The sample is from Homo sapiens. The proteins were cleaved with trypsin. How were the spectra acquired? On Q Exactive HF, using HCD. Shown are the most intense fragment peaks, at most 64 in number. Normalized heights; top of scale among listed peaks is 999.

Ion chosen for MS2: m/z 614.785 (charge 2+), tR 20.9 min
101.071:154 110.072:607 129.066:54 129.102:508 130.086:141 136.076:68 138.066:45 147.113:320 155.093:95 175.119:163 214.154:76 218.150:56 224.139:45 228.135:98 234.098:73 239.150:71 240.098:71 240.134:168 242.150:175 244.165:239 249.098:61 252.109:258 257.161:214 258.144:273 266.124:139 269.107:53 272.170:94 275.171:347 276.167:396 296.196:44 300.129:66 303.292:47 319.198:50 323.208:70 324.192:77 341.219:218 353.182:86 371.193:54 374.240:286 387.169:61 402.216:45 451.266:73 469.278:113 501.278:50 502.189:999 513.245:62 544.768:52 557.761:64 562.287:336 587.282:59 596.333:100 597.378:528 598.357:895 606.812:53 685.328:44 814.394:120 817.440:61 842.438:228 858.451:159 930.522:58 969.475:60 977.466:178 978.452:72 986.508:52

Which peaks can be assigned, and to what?
y1: 147.113
y2: 218.150
y3: 319.198
y8: 814.394
y9: 977.466
y10++: 557.761
b3: 252.109
y1-H2O: 129.102
y1-NH3: 130.086
b3-H2O: 234.098
imm(H): 110.072
imm(Y): 136.076

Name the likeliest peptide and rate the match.
GGHYSSAYSTAK (99%)
Probably mixed in: NGQIDKEAVQK (2+), giving y2 275.171, b3 300.129, y3 374.240, y7 817.440, y8 930.522